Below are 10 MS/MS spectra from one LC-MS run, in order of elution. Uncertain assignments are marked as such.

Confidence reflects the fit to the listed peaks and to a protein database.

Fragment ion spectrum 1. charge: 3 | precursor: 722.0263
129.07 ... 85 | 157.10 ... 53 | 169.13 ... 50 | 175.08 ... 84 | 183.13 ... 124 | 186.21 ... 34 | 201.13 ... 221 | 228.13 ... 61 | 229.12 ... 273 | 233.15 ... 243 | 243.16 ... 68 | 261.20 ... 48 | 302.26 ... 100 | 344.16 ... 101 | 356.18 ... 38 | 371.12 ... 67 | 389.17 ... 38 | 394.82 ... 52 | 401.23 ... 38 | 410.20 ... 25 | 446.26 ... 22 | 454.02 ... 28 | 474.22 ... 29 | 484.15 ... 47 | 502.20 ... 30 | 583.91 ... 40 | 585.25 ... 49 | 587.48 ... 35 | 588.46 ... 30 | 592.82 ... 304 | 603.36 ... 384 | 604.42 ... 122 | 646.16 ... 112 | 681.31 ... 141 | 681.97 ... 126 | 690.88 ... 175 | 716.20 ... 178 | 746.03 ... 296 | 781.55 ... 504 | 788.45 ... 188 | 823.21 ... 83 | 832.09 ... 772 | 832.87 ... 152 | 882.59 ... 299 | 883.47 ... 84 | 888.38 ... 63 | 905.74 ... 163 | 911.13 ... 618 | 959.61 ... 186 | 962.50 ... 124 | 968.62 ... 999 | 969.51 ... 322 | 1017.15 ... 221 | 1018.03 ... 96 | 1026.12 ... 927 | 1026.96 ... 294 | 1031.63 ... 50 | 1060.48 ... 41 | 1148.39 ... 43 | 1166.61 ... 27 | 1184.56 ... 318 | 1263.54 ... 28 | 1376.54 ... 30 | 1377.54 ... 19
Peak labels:
y1 175.08
y5 603.36
y7 788.45
y7(2+) 394.82
y10(2+) 587.48
y12(2+) 681.31
y13(2+) 746.03
y15(2+) 832.09
y16(2+) 882.59
y17(2+) 911.13
y18(2+) 968.62
y18(3+) 646.16
y19(2+) 1026.12
b2 229.12
b3 344.16
b4 401.23
b5 502.20
b13 1376.54
y1-H2O 157.10
y18-H2O(2+) 959.61
y19-H2O(2+) 1017.15
b5-H2O 484.15
a2 201.13
a5 474.22
y5(2+) or b6(2+) 302.26
y14(2+) or b15(2+) 781.55
p-H2O(3+) 716.20
y5 13C 604.42
b13 13C 1377.54
Candidate peptides:
  LDDGTTAESTRNN[+0.9840]GKPALFR, 0.95
Molecular formula: C90H146N28O34; Theoretical neutral mass: 2163.0556 Da; Precursor mass error: +0.7 ppm; Residues whose order the peaks leave open: T6-A7, S9-T10, R11-N13, G14-K15, P16-F19

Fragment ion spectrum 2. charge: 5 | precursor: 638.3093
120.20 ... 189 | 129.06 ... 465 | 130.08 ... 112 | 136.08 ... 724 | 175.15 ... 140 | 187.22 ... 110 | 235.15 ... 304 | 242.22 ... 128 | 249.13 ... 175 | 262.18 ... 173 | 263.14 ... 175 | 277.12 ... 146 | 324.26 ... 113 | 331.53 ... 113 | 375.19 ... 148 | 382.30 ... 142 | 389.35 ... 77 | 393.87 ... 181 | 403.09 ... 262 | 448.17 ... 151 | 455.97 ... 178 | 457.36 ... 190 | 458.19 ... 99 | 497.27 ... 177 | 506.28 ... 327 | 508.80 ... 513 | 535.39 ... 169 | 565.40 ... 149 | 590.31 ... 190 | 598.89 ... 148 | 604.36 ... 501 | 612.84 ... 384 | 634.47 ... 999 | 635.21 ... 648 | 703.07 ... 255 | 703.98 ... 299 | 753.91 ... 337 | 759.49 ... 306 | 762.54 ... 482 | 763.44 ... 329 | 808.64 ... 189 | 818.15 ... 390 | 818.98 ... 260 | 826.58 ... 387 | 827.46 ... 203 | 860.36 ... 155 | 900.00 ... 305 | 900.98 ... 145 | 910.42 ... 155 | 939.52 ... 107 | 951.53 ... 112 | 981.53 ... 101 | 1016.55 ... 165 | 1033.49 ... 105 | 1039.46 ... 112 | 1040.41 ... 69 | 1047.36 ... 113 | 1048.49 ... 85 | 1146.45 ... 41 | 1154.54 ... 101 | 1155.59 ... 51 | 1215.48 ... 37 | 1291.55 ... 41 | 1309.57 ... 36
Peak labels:
y1 175.15
y2 262.18
y3 375.19
y4 506.28
y5 635.21
y7 910.42
y7(2+) 455.97
y8 1039.46
y9 1154.54
y10 1291.55
y13(2+) 826.58
y14(2+) 900.00
y15(2+) 981.53
y18(3+) 762.54
b3 382.30
b11(2+) 612.84
b17(2+) 1016.55
p-H2O(5+) 634.47
immonium F 120.20
immonium Y 136.08
y8 13C 1040.41
y9 13C 1155.59
Candidate peptides:
  QPRPGEVHGEHYFFVNHDEFKEMISR with an M+2 precursor, 0.99
Molecular formula: C143H205N41O41S; Theoretical neutral mass: 3184.4937 Da; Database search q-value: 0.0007; Residues whose order the peaks leave open: Q1-R3, P4-H8, G9-H11, F14-N16, F20-K21

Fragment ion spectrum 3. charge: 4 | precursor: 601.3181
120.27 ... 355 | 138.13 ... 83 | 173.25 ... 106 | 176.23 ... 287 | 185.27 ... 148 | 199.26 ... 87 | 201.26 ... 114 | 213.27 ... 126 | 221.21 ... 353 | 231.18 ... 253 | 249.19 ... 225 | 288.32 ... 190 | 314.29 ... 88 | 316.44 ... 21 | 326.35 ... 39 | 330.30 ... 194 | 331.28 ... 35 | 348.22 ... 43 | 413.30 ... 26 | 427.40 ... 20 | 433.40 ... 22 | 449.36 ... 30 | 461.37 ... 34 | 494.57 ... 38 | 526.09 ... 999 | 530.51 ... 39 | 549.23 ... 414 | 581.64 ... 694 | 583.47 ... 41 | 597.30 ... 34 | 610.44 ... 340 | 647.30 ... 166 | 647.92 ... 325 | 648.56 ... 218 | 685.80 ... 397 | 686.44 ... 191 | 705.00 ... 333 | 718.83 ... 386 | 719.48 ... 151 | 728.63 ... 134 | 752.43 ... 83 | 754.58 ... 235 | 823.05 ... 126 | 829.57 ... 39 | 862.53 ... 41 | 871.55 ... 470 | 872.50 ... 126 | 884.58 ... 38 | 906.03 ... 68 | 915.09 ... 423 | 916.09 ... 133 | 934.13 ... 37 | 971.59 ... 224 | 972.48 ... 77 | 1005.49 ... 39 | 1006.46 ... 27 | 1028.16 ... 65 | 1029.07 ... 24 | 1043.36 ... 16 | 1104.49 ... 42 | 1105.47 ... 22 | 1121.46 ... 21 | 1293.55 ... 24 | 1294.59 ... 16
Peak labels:
y2 288.32
y8(2+) 526.09
y9(2+) 583.47
y10 1293.55
y10(2+) 647.30
y11(2+) 705.00
y12(2+) 754.58
y13(2+) 823.05
y13(3+) 549.23
y14(2+) 871.55
y14(3+) 581.64
y15(2+) 915.09
y16(2+) 971.59
y17(2+) 1028.16
y17(3+) 685.80
y18(3+) 718.83
y19(3+) 752.43
b2 249.19
b3 348.22
b4 461.37
y14-H2O(2+) 862.53
y15-H2O(2+) 906.03
b3-H2O 330.30
a2 221.21
b2-H2O or b4(2+) 231.18
y15(3+) or b11-H2O(2+) 610.44
immonium F 120.27
y10 13C 1294.59
Candidate peptides:
  FTVLISPHVN[+0.9840]KDARDQYEIR, 0.35
  FTVLISPHVNKDARDQ[+0.9840]YEIR, 0.30
Localization is not certain.

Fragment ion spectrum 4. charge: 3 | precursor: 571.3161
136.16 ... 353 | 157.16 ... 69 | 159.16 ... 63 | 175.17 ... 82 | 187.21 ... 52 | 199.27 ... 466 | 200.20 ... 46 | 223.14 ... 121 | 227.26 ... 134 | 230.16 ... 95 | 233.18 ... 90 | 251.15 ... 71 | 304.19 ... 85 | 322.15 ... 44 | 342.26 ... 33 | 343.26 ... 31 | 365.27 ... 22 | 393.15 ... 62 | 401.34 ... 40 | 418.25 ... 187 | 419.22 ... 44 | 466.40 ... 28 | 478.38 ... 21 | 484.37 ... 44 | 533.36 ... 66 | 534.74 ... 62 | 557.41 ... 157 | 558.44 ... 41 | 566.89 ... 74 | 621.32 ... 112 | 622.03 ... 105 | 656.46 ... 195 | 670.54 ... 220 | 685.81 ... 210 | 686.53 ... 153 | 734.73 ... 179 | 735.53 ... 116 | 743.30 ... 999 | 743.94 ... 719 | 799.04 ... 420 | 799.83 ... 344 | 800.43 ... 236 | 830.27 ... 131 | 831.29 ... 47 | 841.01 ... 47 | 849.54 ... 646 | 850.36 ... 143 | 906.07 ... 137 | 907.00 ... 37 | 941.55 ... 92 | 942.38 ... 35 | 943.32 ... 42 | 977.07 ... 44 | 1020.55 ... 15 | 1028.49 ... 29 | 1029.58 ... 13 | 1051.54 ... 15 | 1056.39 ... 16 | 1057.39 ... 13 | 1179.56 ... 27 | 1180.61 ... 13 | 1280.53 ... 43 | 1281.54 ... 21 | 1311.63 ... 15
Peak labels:
y1 175.17
y3 401.34
y5 557.41
y10 1028.49
y12(2+) 621.32
y13(2+) 685.81
y14(2+) 743.30
b2 227.26
b3 342.26
b9 941.55
b10 1056.39
b13 1311.63
y1-H2O 157.16
a2 199.27
y6 or b13(2+) 656.46
y14-H2O(2+) or y14-NH3(2+) 734.73
y5 13C 558.44
b9 13C 942.38
y10 13C 1029.58
b10 13C 1057.39
Candidate peptides:
  LLDEGRAGEN[+0.9840]VGVLLR, 0.90
Molecular formula: C73H126N22O25; Theoretical neutral mass: 1710.9264 Da; Precursor mass error: +0.0 ppm; Residues whose order the peaks leave open: G5-R6, A7-E9, G12-V13

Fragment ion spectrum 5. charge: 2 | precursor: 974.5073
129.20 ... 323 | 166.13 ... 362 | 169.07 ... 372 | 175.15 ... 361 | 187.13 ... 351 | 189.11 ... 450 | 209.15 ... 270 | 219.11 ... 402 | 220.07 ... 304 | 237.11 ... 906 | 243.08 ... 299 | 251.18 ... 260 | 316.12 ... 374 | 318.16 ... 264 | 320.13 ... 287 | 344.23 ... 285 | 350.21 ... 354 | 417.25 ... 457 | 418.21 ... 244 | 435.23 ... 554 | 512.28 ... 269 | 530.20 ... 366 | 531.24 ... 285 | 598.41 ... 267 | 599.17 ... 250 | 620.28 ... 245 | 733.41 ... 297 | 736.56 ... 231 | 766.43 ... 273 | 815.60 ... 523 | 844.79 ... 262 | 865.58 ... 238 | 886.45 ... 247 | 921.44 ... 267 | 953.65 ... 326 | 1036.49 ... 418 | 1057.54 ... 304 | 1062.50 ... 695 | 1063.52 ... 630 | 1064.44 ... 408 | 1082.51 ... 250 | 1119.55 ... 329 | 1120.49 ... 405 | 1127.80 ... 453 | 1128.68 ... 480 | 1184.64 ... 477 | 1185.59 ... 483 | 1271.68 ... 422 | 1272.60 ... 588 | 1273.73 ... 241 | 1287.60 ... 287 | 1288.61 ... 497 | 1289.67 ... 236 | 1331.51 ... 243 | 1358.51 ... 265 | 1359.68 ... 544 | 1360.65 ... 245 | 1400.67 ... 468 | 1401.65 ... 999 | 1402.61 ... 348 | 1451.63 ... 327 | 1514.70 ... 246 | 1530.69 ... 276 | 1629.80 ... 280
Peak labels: no ion series assigned
Candidate peptides: unidentified

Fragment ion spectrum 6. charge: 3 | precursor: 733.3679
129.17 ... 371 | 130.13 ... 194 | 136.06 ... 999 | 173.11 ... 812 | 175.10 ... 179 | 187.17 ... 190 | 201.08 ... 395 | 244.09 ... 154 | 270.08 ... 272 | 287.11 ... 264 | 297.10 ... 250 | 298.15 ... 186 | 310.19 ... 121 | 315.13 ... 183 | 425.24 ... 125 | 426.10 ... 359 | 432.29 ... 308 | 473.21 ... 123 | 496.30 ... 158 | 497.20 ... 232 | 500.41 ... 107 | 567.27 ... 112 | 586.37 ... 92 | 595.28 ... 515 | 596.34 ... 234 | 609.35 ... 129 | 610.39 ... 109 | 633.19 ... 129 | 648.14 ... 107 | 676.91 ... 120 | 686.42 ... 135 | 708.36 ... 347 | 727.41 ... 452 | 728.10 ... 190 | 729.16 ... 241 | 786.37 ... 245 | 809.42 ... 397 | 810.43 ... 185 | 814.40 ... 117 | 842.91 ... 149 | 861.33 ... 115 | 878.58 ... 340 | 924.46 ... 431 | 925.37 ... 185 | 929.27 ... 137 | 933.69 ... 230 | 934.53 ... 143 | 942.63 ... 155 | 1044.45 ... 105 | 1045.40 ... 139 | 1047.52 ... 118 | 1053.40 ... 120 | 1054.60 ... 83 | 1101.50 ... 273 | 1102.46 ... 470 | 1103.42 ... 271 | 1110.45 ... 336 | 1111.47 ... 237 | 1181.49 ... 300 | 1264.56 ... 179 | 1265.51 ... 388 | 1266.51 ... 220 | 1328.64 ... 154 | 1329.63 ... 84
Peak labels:
y1 175.10
y4 432.29
y5 595.28
y6 708.36
y7 809.42
y8 924.46
y9 1053.40
y10 1110.45
y11 1181.49
y12 1328.64
y13(2+) 729.16
y14(2+) 786.37
y15(2+) 842.91
y16(2+) 878.58
y17(2+) 942.63
b2 315.13
y2-H2O 270.08
b2-H2O 297.10
b3-H2O 425.24
b3-NH3 426.10
b4-NH3 497.20
b5-H2O 609.35
b12-H2O(2+) 686.42
a2 287.11
p-H2O(3+) 727.41
immonium Y 136.06
y5 13C 596.34
y7 13C 810.43
y8 13C 925.37
y10 13C 1111.47
y12 13C 1329.63
Candidate peptides:
  QWQAIDKFAGEN[+0.9840]TIYGSIR, 0.98
Molecular formula: C99H148N26O31; Theoretical neutral mass: 2197.0804 Da; Precursor mass error: +0.7 ppm; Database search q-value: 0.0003; Residues whose order the peaks leave open: Q1-W2, G16-I18

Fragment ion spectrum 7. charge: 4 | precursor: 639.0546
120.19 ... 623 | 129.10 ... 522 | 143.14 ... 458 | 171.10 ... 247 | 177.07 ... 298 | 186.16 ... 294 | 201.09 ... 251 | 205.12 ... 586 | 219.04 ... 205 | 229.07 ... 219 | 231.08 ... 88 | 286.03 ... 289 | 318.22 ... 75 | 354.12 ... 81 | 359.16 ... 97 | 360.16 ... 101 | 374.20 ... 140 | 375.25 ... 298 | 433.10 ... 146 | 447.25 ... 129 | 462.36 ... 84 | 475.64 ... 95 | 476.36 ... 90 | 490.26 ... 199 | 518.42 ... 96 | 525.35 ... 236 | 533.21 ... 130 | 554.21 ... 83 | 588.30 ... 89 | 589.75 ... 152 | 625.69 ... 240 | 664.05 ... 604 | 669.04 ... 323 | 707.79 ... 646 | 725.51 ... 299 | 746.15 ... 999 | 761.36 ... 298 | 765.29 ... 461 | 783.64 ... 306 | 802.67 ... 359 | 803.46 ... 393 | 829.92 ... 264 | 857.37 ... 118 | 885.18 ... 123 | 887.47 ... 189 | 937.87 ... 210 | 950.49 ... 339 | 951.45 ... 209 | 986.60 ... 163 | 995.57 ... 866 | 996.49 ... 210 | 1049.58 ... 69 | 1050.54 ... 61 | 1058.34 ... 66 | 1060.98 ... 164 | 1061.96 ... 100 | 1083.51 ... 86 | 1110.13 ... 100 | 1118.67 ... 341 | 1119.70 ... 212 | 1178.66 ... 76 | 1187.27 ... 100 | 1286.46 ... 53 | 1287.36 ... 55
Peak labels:
y3 375.25
y4 490.26
y6 765.29
y7(2+) 447.25
y8 950.49
y9 1049.58
y9(2+) 525.35
y10 1178.66
y10(2+) 589.75
y13(2+) 761.36
y14(2+) 829.92
y15(2+) 887.47
y16(2+) 937.87
y17(2+) 995.57
y17(3+) 664.05
y18(2+) 1060.98
y18(3+) 707.79
y19(2+) 1118.67
y19(3+) 746.15
b2 205.12
b3 318.22
b4 433.10
b14(2+) 802.67
y17-H2O(2+) 986.60
a2 177.07
immonium F 120.19
y8 13C 951.45
Candidate peptides:
  FGIDMN[+0.9840]TDHTLEEVGKQFDVTR, 0.95
Molecular formula: C110H169N29O39S; Theoretical neutral mass: 2552.1853 Da; Precursor mass error: +1.6 ppm; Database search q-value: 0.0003; Residues whose order the peaks leave open: F1-G2, T10-E12, Q17-F18, V20-R22

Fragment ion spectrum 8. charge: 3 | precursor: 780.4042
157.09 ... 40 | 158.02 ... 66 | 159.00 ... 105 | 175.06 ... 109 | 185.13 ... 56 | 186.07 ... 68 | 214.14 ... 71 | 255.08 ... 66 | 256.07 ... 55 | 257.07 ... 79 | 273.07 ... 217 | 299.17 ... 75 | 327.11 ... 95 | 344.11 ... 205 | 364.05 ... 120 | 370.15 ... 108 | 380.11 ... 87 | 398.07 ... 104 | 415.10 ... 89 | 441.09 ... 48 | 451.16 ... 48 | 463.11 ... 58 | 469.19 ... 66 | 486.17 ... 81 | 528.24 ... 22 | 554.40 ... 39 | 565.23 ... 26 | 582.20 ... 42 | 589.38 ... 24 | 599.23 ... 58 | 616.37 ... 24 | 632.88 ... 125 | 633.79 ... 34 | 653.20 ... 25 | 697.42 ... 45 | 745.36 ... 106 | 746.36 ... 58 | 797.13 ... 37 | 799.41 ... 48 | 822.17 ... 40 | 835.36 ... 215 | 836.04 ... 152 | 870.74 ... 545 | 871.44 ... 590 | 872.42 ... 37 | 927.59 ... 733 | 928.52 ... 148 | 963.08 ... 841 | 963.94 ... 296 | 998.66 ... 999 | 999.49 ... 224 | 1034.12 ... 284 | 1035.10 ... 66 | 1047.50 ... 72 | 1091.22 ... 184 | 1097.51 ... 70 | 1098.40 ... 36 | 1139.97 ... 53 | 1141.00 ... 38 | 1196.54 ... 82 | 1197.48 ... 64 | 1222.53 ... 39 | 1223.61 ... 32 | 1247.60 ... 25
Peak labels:
y1 175.06
y5 616.37
y6 745.36
y10(2+) 589.38
y11(2+) 632.88
y12(2+) 697.42
y14(2+) 835.36
y15(2+) 871.44
y16(2+) 927.59
y17(2+) 963.08
y18(2+) 998.66
y19(2+) 1034.12
y20(2+) 1091.22
b2 159.00
b3 273.07
b4 344.11
b5 415.10
b6 486.17
b7 599.23
y1-H2O 157.09
y1-NH3 158.02
y4-NH3 528.24
b3-H2O 255.08
b4-NH3 327.11
b5-NH3 398.07
b6-NH3 469.19
b8-NH3 653.20
y6 13C 746.36
Candidate peptides:
  ASNAAAIALYESLGFN[+0.9840]EATIRR, 0.90
Molecular formula: C102H163N29O34; Theoretical neutral mass: 2338.1917 Da; Precursor mass error: -0.4 ppm; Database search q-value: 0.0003; Residues whose order the peaks leave open: A1-S2, L9-Y10, L13-N16, A18-R21

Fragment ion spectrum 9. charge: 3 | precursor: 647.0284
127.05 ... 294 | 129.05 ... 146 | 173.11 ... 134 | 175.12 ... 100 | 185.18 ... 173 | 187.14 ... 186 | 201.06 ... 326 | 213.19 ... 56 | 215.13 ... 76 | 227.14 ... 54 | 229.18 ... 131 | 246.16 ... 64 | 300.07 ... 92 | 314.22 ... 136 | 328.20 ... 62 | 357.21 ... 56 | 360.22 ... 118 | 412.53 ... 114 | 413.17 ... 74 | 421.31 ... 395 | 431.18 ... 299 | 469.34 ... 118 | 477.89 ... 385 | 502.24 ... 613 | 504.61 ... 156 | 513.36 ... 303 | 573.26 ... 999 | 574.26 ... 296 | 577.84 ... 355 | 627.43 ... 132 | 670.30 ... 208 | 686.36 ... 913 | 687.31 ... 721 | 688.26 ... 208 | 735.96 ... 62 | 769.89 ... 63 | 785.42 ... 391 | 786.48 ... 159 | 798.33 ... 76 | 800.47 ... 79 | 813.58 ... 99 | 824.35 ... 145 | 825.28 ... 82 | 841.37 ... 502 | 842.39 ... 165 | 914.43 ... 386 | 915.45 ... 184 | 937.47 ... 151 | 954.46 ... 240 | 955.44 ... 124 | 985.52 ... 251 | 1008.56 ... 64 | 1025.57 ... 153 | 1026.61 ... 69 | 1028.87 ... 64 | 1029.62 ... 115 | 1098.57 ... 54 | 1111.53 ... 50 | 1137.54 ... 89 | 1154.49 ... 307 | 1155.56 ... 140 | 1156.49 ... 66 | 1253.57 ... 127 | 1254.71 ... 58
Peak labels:
y1 175.12
y2 246.16
y3 360.22
y4 431.18
y5 502.24
y6 573.26
y7 686.36
y8 785.42
y9 914.43
y10 985.52
y11 1098.57
b3 357.21
b5(2+) 300.07
b6 670.30
b7 841.37
b7(2+) 421.31
b8 954.46
b8(2+) 477.89
b9 1025.57
b9(2+) 513.36
b10 1154.49
b10(2+) 577.84
b11 1253.57
b11(2+) 627.43
y2-NH3 229.18
y4-H2O 413.17
b7-NH3 824.35
b8-NH3 937.47
b9-NH3 1008.56
b10-NH3 1137.54
a1 129.05
y6 13C 574.26
y8 13C 786.48
b7-NH3 13C 825.28
b7 13C 842.39
y9 13C 915.45
b8 13C 955.44
b9 13C 1026.61
b10 13C 1155.56
b11 13C 1254.71
Candidate peptides:
  RAELEAK[+43.0058]LAEVLAAANAR, 0.90
Molecular formula: C82H143N27O27; Theoretical neutral mass: 1938.0647 Da; Precursor mass error: -0.7 ppm; Residues whose order the peaks leave open: R1-E3, L4-E5

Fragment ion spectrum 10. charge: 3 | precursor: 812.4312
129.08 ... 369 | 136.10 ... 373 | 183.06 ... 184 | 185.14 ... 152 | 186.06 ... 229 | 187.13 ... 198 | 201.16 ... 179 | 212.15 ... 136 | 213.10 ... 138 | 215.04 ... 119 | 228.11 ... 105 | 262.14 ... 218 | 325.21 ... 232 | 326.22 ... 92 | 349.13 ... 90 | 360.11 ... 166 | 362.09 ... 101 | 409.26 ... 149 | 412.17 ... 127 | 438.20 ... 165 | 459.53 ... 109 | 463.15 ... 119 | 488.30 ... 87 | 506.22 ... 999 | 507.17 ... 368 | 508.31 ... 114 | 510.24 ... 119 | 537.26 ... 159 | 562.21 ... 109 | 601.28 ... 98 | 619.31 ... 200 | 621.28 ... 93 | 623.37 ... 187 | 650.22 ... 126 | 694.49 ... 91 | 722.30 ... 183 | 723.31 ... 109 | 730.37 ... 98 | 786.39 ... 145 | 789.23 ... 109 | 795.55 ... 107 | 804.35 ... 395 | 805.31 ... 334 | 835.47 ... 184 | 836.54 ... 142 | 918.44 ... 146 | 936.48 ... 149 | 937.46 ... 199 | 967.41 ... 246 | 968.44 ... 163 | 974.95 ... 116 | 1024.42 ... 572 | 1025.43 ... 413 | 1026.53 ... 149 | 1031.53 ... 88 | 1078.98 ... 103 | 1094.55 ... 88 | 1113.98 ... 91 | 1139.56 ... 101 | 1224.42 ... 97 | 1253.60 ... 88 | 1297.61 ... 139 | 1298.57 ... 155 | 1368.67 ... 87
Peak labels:
y2 262.14
y4 506.22
y5 619.31
y7 804.35
y8 967.41
y9 1024.42
b2 186.06
b5 510.24
b6 623.37
b7 722.30
b8 835.47
b9 936.48
b12 1297.61
y1-H2O 129.08
y5-H2O 601.28
y7-H2O 786.39
b9-H2O 918.44
immonium Y 136.10
y4 13C 507.17
b7 13C 723.31
y8 13C 968.44
y9 13C 1025.43
Candidate peptides:
  GKPNIIVLTMDDLGYGQLPFDK with an M+1 precursor, 0.99
Molecular formula: C111H176N26O33S; Theoretical neutral mass: 2433.2614 Da; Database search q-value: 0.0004; Residues whose order the peaks leave open: G1-K2, P3-I5, M10-D12, G16-Q17, P19-F20, D21-K22

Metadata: The protease here was trypsin. Acquisition: HCD on Orbitrap Fusion. Fragment tolerance: 0.5 m/z.